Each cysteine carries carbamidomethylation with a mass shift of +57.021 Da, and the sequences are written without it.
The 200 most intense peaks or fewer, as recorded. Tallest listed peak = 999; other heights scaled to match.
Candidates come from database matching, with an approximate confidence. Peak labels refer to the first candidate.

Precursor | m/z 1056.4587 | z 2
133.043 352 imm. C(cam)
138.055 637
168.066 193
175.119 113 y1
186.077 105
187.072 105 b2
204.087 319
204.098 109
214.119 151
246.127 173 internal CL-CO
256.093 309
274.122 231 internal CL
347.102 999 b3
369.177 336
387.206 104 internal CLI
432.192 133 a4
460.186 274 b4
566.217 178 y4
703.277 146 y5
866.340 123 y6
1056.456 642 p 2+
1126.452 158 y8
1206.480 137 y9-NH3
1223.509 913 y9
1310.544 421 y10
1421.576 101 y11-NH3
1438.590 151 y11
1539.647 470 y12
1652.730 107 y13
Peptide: GECLITQSPPYYHCACR
Estimated confidence: 0.99
Theoretical neutral mass: 2110.9023 Da | Mass error: +0.3 ppm | Share of listed intensity explained: 74% | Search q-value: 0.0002 | Order not fixed by the main ion series: G1-E2, P10-Y11, C14-C16

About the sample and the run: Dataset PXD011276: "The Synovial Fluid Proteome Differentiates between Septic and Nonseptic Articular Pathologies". Organism of origin: Equus caballus. Sample conditions: material: synovial fluid; health: healthy; collection: post mortem, abattoir; extract: ProteoMiner low-abundance protein enrichment, on-bead tryptic digest. The proteins were cleaved with trypsin. Spectra from Q Exactive.